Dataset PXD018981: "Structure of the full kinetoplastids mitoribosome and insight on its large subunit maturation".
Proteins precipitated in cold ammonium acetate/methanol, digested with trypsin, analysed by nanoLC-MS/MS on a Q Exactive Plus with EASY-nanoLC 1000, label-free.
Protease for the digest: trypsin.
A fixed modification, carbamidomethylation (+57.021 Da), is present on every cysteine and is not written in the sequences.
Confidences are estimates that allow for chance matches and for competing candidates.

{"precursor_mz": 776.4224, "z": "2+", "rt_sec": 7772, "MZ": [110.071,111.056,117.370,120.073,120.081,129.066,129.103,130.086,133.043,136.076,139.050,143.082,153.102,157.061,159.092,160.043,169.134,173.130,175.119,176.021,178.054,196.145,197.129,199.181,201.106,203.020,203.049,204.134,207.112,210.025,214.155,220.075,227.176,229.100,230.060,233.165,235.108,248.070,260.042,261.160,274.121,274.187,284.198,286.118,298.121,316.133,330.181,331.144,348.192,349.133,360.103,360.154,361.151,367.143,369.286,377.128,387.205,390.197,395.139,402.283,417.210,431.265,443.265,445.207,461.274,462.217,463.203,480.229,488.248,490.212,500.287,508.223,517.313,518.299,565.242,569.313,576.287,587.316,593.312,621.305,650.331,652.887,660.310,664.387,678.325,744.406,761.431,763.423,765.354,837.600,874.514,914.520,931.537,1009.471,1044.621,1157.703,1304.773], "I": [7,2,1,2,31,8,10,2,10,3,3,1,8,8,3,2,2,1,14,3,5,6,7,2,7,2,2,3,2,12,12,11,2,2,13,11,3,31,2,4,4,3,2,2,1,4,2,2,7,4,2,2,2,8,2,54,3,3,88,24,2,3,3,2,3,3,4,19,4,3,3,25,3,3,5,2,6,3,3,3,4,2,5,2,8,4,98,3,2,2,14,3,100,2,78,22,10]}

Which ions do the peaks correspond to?
| m/z | ion |
|---|---|
| 175.119 | y1 +R |
| 274.187 | y2 +V |
| 402.283 | y3 +K |
| 517.313 | y4 +D |
| 761.431 | y6 +PF |
| 874.514 | y7 +I |
| 931.537 | y8 +G |
| 1044.621 | y9 +L |
| 1157.703 | y10 +I |
| 1304.773 | y11 +F |
| 652.887 | y11^2+ |
| 248.070 | b2 +CS |
| 395.139 | b3 +F |
| 508.223 | b4 +I |
| 621.305 | b5 +L |
| 678.325 | b6 +G |
| 500.287 | y4-NH3 |
| 744.406 | y6-NH3 |
| 230.060 | b2-H2O |
| 377.128 | b3-H2O |
| 490.212 | b4-H2O |
| 133.043 | a1 |
| 220.075 | a2 |
| 367.143 | a3 |
| 480.229 | a4 |
| 593.312 | a5 |
| 650.331 | a6 |
| 199.181 | int IL-CO |
| 207.112 | int SF-CO |
| 227.176 | int IL |
| 233.165 | int FI-CO |
| 235.108 | int SF |
| 261.160 | int FI |
| 284.198 | int ILG |
| 330.181 | int SFI-H2O |
| 348.192 | int SFI |
| 360.154 | int PFD |
| 431.265 | int FILG |
| 461.274 | int SFIL |
| 488.248 | int PFDK |
| 587.316 | int PFDKV |
| 120.081 | imm. F |

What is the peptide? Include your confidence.
CSFILGIPFDKVR, probability 0.99

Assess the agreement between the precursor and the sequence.
The m/z calculates to 776.4212, so the error is +1.5 ppm.